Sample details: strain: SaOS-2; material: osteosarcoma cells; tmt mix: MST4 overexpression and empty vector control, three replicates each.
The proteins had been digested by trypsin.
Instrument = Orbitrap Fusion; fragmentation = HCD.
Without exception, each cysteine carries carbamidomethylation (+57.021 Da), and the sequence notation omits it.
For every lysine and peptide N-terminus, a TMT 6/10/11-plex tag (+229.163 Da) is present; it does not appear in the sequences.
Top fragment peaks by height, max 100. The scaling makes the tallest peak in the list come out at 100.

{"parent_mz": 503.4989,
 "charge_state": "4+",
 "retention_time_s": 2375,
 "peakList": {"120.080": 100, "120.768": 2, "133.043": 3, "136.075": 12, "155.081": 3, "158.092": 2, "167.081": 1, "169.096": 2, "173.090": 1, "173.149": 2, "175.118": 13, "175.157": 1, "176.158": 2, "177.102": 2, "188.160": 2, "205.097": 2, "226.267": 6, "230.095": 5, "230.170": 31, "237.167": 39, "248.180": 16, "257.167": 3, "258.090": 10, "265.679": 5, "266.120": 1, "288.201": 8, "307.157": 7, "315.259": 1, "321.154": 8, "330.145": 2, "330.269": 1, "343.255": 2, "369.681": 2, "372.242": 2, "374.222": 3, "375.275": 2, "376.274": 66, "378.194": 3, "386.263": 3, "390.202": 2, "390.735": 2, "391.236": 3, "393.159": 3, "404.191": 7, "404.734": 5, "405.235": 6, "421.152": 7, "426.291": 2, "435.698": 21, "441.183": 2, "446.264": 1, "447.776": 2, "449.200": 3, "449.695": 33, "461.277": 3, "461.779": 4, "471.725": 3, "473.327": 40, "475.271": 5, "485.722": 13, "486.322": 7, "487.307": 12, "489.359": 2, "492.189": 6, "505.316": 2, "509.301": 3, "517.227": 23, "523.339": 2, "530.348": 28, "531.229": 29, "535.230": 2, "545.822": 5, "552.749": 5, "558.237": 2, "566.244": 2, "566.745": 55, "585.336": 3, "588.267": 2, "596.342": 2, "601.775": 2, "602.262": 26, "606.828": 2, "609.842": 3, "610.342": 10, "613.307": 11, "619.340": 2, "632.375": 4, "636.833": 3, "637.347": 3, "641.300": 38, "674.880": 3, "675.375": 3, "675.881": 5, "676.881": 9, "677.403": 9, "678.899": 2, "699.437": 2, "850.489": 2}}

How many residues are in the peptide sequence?
It contains 13 residues.

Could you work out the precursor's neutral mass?
(m/z − 1.00728) × 4 = 2009.966 Da.

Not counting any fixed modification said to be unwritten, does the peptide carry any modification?
No, none.

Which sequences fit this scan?
CNHPCYAAMFGPK [99%]

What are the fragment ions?
120.08 -> Imm-F, 133.04 -> Imm-C(cam), 136.08 -> Imm-Y, 155.08 -> GP internal, 177.10 -> FG-CO internal, 205.10 -> FG internal, 230.10 -> PC-CO internal, 230.17 -> tag ion, 237.17 -> y2++, 257.17 -> y3-NH3++, 258.09 -> PC internal, 265.68 -> y3++, 321.15 -> b3++, 369.68 -> b4++, 376.27 -> y1, 390.20 -> b1, 404.73 -> y5++, 421.15 -> PCY internal, 441.18 -> b5-NH3++, 449.70 -> b5++, 473.33 -> y2, 492.19 -> PCYA internal, 530.35 -> y3, 531.23 -> b6++, 558.24 -> b7-NH3++, 566.75 -> b7++, 602.26 -> b8++, 613.31 -> a3, 641.30 -> b3

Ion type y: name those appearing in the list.
y1, y2, y3 and y5.